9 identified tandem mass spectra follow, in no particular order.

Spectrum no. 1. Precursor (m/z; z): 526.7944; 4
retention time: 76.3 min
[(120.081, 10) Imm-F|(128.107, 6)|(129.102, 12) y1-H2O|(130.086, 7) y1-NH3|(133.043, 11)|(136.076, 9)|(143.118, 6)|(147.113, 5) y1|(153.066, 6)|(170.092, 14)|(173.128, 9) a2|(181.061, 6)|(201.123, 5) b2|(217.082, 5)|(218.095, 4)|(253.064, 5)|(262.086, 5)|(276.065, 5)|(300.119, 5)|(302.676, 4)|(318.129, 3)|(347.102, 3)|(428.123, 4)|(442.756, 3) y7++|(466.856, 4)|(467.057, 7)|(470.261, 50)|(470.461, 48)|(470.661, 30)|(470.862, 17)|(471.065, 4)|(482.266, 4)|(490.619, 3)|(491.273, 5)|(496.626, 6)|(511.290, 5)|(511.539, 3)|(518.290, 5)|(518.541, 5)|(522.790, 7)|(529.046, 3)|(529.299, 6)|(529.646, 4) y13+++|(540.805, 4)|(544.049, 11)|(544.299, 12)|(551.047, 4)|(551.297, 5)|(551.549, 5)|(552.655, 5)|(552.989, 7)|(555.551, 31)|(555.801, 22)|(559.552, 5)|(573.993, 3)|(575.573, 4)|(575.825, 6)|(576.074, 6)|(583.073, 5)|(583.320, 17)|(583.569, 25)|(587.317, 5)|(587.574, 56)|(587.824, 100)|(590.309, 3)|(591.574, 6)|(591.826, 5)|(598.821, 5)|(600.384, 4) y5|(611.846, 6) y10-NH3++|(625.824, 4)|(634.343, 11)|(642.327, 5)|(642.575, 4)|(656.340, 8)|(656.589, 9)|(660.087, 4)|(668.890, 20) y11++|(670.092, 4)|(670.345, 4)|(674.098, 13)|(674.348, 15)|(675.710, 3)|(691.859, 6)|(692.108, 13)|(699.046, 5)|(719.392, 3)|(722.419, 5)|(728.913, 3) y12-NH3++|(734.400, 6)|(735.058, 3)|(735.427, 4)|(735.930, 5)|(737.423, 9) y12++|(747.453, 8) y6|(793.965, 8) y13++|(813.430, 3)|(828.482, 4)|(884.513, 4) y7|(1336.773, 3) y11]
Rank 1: VTDTTIHPELLHFIRSPK
Probability: 90%
Next best: n/a
Calculated monoisotopic mass: 2103.1477 Da
Error: +0.4 ppm
Intensity explained: 13%
Organism: Trichoplusia ni

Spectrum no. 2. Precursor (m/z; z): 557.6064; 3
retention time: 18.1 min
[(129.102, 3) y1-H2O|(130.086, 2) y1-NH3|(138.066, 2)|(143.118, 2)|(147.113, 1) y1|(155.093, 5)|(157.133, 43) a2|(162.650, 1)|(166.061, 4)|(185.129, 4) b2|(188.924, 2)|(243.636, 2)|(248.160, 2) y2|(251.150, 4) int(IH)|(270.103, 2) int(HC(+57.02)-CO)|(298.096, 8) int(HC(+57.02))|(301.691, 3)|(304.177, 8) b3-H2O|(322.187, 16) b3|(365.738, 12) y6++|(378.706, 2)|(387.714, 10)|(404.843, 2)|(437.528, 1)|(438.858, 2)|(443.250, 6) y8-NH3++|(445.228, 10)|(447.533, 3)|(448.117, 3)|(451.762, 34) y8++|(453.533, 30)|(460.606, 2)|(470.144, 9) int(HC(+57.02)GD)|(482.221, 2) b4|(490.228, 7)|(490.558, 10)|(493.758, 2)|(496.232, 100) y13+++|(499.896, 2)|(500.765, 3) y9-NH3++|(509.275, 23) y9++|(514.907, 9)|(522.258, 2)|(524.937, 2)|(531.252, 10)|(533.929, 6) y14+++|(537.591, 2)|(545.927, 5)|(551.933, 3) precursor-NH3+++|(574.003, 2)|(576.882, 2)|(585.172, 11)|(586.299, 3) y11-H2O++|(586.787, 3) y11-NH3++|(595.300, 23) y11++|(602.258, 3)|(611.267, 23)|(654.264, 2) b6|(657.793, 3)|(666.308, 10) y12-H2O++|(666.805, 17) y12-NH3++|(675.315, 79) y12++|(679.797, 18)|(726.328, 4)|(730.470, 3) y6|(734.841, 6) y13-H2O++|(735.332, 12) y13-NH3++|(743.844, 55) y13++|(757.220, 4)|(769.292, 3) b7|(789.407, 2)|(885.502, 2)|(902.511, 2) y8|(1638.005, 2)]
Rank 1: AIHC(+57.02)GDDGDRGRITK
Probability: 99%
Next best: n/a
Calculated monoisotopic mass: 1669.7955 Da
Error: +1.1 ppm
Intensity explained: 71%
Organism: Trichoplusia ni

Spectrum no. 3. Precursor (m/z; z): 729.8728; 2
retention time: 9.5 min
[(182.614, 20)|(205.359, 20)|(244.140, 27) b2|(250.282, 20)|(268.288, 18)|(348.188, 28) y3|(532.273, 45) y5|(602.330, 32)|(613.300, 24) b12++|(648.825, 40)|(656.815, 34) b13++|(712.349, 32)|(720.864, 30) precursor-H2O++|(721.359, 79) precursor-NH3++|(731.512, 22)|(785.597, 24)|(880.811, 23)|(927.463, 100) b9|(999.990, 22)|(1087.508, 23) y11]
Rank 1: SRKPAESGNPSNSK
Probability: 90%
Next best: n/a
Calculated monoisotopic mass: 1457.7223 Da
Error: +6.0 ppm
Intensity explained: 59%
Organism: Trichoplusia ni

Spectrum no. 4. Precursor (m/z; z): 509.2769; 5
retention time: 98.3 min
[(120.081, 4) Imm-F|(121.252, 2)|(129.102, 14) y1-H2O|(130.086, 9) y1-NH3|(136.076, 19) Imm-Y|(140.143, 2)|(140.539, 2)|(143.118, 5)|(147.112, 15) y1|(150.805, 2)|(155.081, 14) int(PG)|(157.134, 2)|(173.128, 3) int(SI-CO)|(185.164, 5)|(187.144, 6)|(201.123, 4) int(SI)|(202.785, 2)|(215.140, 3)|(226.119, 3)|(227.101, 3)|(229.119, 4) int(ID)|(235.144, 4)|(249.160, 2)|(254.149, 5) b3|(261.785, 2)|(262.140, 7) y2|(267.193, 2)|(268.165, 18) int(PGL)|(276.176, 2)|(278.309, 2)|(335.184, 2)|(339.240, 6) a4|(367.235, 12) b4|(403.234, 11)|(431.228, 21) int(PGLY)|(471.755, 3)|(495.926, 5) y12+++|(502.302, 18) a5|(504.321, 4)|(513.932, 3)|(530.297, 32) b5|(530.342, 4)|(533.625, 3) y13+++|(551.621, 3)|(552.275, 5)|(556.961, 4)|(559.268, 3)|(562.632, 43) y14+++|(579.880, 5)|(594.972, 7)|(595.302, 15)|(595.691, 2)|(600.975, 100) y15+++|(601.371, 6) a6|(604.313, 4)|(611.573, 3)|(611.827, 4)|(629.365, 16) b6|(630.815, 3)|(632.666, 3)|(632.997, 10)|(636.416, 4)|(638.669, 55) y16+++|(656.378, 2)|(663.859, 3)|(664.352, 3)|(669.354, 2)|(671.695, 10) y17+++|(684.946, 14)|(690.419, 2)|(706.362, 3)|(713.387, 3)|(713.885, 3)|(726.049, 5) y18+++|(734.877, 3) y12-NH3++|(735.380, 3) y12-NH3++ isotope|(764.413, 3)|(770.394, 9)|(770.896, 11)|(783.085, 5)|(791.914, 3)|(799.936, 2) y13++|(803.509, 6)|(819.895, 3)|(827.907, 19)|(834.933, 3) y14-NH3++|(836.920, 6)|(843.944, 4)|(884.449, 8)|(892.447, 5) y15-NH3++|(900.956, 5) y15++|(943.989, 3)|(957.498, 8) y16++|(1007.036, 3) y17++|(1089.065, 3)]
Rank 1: VPGLYVIDSIVRQSRHQFGQDK
Probability: 90%
Next best: n/a
Calculated monoisotopic mass: 2541.3452 Da
Error: +1.1 ppm
Intensity explained: 64%
Organism: Trichoplusia ni

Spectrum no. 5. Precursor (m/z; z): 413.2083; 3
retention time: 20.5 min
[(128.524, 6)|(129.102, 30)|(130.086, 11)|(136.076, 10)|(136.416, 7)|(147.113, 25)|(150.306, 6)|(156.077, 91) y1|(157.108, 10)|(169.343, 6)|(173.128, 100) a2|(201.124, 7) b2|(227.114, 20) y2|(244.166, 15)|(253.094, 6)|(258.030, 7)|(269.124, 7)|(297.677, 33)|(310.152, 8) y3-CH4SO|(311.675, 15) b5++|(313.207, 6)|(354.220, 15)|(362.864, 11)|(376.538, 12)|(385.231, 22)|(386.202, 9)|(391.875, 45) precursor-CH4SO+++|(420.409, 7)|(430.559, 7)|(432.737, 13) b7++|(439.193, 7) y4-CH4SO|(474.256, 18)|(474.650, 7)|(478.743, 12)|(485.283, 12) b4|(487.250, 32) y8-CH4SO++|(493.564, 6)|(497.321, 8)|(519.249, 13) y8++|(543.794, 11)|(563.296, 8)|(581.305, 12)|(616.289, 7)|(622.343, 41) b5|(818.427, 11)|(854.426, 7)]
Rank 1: SLQRHIEM(+15.99)AH
Probability: 99%
Next best: n/a
Calculated monoisotopic mass: 1236.6033 Da
Error: -0.2 ppm
Intensity explained: 52%
Organism: Trichoplusia ni

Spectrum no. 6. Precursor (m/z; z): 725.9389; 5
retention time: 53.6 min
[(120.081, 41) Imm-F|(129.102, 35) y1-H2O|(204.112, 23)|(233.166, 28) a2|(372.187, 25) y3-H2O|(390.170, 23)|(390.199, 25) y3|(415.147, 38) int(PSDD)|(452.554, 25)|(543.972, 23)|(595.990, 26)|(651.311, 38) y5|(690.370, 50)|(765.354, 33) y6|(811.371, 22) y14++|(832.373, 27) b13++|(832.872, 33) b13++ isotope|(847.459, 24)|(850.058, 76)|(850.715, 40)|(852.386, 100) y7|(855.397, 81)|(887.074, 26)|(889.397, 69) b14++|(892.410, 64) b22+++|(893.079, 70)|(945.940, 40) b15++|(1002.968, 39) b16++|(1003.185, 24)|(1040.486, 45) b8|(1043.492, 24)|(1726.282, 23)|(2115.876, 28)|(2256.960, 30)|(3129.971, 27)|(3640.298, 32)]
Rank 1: FLDNERQHHLEEDNLNKPSDDQVSNNFENK
Probability: 90%
Next best: n/a
Calculated monoisotopic mass: 3624.6465 Da
Error: +3.2 ppm
Intensity explained: 51%
Organism: Trichoplusia ni

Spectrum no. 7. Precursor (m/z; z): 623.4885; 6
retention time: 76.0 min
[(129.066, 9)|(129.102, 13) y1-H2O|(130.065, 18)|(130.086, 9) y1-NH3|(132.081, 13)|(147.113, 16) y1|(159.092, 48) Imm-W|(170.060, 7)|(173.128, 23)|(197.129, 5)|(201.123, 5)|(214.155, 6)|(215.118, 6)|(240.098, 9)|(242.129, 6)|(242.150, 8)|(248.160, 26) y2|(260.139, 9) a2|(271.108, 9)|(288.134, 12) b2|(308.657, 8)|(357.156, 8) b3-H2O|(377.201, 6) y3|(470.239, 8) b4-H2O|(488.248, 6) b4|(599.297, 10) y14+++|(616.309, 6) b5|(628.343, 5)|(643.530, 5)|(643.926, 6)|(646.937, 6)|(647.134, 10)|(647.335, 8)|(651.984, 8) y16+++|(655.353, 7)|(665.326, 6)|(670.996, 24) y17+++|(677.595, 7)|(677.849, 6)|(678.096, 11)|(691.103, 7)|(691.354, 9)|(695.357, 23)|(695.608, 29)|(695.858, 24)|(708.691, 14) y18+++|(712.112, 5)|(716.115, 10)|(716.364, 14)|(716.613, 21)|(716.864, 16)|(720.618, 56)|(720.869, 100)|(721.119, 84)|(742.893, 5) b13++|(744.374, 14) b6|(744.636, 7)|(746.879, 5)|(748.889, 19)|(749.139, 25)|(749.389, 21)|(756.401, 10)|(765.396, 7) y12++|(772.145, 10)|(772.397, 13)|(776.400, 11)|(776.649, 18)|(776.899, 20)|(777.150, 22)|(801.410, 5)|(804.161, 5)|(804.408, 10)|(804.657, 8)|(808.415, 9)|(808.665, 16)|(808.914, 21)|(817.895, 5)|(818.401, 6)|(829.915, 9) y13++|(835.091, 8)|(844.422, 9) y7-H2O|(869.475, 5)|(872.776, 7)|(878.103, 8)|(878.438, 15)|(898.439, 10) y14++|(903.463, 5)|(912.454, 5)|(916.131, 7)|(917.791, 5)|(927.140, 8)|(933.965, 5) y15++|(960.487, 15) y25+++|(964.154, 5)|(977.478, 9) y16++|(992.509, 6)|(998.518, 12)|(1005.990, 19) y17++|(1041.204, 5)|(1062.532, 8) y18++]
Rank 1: WTSLQQLTAERAVQLGSAHEVQRFHRDVDETK
Probability: 99%
Next best: n/a
Calculated monoisotopic mass: 3734.8877 Da
Error: -0.1 ppm
Intensity explained: 26%
Organism: Trichoplusia ni

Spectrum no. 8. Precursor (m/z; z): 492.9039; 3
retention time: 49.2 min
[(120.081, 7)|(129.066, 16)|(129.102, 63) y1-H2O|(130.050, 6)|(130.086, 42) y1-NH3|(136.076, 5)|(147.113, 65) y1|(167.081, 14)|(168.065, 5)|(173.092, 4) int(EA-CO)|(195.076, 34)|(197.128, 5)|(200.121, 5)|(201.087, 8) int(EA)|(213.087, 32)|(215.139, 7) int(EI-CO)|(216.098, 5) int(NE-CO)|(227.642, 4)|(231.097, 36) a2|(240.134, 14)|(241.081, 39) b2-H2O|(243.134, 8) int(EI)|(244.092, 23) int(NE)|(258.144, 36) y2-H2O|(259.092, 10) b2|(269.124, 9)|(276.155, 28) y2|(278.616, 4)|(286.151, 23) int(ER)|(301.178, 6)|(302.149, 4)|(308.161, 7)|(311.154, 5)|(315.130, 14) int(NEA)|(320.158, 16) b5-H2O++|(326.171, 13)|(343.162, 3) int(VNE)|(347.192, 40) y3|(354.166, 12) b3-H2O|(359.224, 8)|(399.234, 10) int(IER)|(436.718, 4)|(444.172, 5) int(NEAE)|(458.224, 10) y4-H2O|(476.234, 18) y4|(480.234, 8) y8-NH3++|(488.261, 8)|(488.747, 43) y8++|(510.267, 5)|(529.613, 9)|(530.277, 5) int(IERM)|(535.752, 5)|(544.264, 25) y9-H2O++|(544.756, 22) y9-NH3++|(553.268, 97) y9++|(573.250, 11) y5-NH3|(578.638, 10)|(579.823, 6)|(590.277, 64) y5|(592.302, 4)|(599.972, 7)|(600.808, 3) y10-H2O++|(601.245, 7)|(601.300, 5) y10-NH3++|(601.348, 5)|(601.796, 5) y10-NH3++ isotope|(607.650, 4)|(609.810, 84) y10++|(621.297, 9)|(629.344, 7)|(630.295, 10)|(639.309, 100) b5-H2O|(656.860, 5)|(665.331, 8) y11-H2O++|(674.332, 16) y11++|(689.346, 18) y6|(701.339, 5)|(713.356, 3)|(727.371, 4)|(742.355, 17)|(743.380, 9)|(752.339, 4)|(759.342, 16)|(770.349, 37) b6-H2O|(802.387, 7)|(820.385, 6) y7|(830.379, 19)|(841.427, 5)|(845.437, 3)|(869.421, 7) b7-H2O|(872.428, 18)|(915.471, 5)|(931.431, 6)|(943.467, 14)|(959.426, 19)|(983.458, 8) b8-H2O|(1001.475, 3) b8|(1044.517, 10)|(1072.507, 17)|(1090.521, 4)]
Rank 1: EEIERMVNEAEK
Probability: 99%
Next best: n/a
Calculated monoisotopic mass: 1475.6926 Da
Error: -1.9 ppm
Intensity explained: 69%

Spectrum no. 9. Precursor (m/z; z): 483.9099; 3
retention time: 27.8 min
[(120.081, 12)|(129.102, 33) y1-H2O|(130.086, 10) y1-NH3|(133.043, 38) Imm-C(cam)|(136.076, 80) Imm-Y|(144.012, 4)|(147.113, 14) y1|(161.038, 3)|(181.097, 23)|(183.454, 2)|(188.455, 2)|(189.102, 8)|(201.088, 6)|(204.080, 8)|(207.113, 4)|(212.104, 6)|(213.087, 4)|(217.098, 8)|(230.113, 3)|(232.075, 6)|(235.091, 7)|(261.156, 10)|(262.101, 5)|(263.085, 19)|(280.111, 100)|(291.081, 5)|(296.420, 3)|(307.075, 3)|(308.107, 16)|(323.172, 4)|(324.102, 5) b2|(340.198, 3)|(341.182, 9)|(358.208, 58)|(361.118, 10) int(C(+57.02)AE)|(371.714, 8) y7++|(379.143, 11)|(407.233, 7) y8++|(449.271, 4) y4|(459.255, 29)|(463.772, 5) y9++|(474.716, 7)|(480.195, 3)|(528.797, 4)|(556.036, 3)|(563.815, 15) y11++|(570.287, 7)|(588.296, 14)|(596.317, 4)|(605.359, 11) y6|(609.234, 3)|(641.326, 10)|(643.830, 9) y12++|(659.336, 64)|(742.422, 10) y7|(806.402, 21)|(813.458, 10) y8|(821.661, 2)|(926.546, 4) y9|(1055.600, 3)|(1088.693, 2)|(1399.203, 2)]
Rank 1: YC(+57.02)AEIAHGVSSKK
Probability: 99%
Next best: n/a
Calculated monoisotopic mass: 1448.7082 Da
Error: -0.2 ppm
Intensity explained: 34%
Organism: Trichoplusia ni

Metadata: The biological source of the sample is Trichoplusia ni. Experimental condition: strain: High Five cells; material: purified recombinant human UBR4/KCMF1/CALM1 complex with copurified insect proteins; extract: HisTrap affinity and size-exclusion purification. Proteolysis: trypsin. Fragmentation was carried out by HCD, with Orbitrap Exploris 480 as the instrument.